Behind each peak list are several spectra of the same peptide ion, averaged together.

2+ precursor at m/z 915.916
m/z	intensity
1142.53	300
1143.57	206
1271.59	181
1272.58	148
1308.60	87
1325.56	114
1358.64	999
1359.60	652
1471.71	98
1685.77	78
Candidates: {"GSNTISEC(+57.02)SEFIDMLK": "90%"}
Matched intensity: 97% | Order not fixed by the main ion series: G1-T4, C8-I12, D13-K16
Fragment assignments: 1142.53 y9, 1143.57 y9 M+1, 1271.59 y10, 1272.58 y10 M+1, 1308.60 b12-NH3, 1325.56 b12, 1358.64 y11, 1359.60 y11 M+1, 1471.71 y12

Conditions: The sample was prepared from Plasmodium falciparum. The fragments were produced by CID. MS2 resolution: low (0.5 m/z tolerance).